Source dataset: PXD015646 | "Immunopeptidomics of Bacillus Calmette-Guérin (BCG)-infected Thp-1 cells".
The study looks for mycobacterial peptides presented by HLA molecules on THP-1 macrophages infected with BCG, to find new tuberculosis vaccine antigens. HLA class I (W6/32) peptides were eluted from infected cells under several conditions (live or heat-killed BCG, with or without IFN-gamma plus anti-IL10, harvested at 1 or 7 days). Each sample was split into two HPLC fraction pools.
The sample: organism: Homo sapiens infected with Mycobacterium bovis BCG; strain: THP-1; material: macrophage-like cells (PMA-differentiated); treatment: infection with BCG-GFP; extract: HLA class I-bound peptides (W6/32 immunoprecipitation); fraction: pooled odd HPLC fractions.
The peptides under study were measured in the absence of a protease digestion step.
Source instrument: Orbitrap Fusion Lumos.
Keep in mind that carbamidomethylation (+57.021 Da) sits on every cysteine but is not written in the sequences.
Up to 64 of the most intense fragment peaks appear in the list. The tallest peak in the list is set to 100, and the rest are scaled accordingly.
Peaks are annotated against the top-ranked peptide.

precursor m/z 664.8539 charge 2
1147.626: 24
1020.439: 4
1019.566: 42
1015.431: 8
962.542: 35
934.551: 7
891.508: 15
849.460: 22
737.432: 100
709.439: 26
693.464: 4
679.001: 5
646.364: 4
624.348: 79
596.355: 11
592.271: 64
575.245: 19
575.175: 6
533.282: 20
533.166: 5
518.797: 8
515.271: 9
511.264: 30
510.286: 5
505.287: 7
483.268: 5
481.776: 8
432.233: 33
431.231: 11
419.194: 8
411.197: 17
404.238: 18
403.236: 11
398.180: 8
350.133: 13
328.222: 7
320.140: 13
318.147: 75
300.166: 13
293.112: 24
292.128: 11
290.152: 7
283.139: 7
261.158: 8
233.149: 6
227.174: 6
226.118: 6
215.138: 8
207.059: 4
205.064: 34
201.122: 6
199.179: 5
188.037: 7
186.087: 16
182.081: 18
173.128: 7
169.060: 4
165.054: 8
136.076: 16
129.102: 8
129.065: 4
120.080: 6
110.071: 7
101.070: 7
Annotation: b6 737.432, b5 624.348, y6 592.271, b10 1019.566, b9 962.542, b4 511.264, a6 709.439, b11 1147.626, y2-NH3 293.112, y6-NH3 575.245, y1 182.081, int. PGAGQ 411.197, int. GQ 186.087, immonium Y 136.076, b8 891.508, y3-NH3 350.133, a5 596.355, y2-H2O 292.128, int. PYH 398.180, b9++ 481.776, a9 934.551, immonium Q 101.070, immonium H 110.071, int. PGAG 283.139, int. LL 227.174, int. PGA 226.118, a4 483.268, b10++ 510.286, int. LL-CO 199.179, int. GA 129.065
Proposed peptides: {"LPYHLLPGAGQY": 0.99}
Mods: none
Molecular formula: C64H93N15O16
Intensity explained: 61%
Backbone bonds with an ion: 7 of 11
From protein: Zinc finger and BTB domain-containing protein 3 (ZBTB3, Q9H5J0)
Order not fixed by the main ion series: L1-H4, P7-G8